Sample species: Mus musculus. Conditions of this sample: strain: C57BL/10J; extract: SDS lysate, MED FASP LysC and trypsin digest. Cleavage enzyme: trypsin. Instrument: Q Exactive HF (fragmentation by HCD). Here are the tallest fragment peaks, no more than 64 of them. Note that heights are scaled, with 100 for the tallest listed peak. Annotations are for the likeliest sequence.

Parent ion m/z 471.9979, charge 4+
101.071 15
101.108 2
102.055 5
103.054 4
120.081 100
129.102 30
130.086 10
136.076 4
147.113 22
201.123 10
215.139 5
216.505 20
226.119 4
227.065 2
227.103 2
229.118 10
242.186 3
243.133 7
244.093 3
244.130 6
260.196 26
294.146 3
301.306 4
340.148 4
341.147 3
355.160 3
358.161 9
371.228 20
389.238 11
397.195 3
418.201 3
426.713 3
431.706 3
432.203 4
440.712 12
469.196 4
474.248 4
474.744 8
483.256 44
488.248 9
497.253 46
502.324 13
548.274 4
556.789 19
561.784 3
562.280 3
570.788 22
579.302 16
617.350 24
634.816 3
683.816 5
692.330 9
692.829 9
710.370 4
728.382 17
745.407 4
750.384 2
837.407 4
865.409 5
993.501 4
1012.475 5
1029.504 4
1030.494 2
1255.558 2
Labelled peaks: y1 +K = 147.11 | y2 +L = 260.20 | y3 +E = 389.24 | y4 +L = 502.32 | y5 +D = 617.35 | y6 +Q = 745.41 | b2 +KD = 244.13 | b6^2+ = 397.20 | b7^2+ +S = 440.71 | b7^3+ = 294.15 | b8 +L = 993.50 | b8^2+ = 497.25 | b9^2+ +F = 570.79 | b10^2+ +Q = 634.82 | b11^2+ +D = 692.33 | y1-18 = 129.10 | y1-17 = 130.09 | y2-18 = 242.19 | y3-18 = 371.23 | y6-17 = 728.38 | b2-18 = 226.12 | b2-17 = 227.10 | b3-18 = 355.16 | b7-18^2+ = 431.71 | b7-17^2+ = 432.20 | b8-18^2+ = 488.25 | b9-18^2+ = 561.78 | b11-17^2+ = 683.82 | a1 = 101.11 | internal SL = 201.12 | internal LE-28 = 215.14 | internal DL = 229.12 | internal LE = 243.13 | internal QD = 244.09 | internal DLE-18 = 340.15 | internal DLE = 358.16 | Q immonium = 101.07 | E immonium = 102.06 | F immonium = 120.08 | Y immonium = 136.08 | b9-18^2+ iso1 = 562.28 | b11^2+ iso1 = 692.83
Sequences that fit:
* KDETYRSLFQDLELK (prob. 99%)
PTMs: none | Elemental formula: C84H133N21O28 | Precursor error: -0.2 ppm | Intensity explained: 75% | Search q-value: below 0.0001 | From protein: Glutamate receptor 2 (Gria2, P23819) | Residues: 188-202 | Species: Mus musculus | Residues whose order the peaks leave open: K1-D2, E3-R6